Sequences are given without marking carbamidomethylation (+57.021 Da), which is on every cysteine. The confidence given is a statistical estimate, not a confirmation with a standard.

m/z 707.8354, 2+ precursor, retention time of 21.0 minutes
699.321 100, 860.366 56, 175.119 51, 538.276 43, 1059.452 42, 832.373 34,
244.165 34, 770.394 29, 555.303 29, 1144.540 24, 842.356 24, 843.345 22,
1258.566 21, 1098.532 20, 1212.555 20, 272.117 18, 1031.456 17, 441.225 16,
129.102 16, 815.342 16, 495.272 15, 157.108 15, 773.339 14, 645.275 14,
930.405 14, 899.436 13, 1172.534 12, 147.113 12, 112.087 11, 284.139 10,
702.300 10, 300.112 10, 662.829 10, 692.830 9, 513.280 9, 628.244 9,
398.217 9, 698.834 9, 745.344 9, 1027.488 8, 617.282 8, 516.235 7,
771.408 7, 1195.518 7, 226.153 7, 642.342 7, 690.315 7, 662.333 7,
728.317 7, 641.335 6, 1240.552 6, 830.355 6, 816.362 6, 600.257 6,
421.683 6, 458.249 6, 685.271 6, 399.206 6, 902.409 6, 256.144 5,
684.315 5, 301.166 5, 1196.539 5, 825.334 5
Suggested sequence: RCAQEGASPPWR
ID confidence: very strong, 99%
Precursor mass error: -0.6 ppm | Share of listed intensity explained: 63% | Cleavages seen: 10 of 11
Peaks accounted for:
699.321 100 = parent-NH3++, 860.366 56 = b8, 175.119 51 = y1, 538.276 43 = y4-NH3, 1059.452 42 = unknown, 832.373 34 = a8,
244.165 34 = unknown, 770.394 29 = y7, 555.303 29 = y4, 1144.540 24 = unknown, 842.356 24 = b8-H2O, 843.345 22 = b8-NH3,
1258.566 21 = y11, 1098.532 20 = y10, 1212.555 20 = a11, 272.117 18 = unknown, 1031.456 17 = unknown, 441.225 16 = y3-NH3,
129.102 16 = unknown, 815.342 16 = unknown, 495.272 15 = unknown, 157.108 15 = y1-H2O, 773.339 14 = b7, 645.275 14 = b5,
930.405 14 = unknown, 899.436 13 = y8, 1172.534 12 = unknown, 147.113 12 = unknown, 112.087 11 = immonium R-NH3, 284.139 10 = int(PW),
702.300 10 = b6, 300.112 10 = b2-NH3, 662.829 10 = unknown, 692.830 9 = unknown, 513.280 9 = unknown, 628.244 9 = unknown,
398.217 9 = unknown, 698.834 9 = parent-H2O++, 745.344 9 = a7, 1027.488 8 = y9, 617.282 8 = a5, 516.235 7 = b4,
771.408 7 = unknown, 1195.518 7 = unknown, 226.153 7 = unknown, 642.342 7 = unknown, 690.315 7 = unknown, 662.333 7 = unknown,
728.317 7 = unknown, 641.335 6 = unknown, 1240.552 6 = b11, 830.355 6 = unknown, 816.362 6 = unknown, 600.257 6 = unknown,
421.683 6 = b8-H2O++, 458.249 6 = y3, 685.271 6 = b6-NH3, 399.206 6 = unknown, 902.409 6 = unknown, 256.144 5 = int(PW-CO),
684.315 5 = unknown, 301.166 5 = unknown, 1196.539 5 = unknown, 825.334 5 = unknown

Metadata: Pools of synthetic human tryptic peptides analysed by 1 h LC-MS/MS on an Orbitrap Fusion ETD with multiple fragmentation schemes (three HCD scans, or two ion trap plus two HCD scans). How were the ions fragmented? By HCD. Source: synthetic peptides.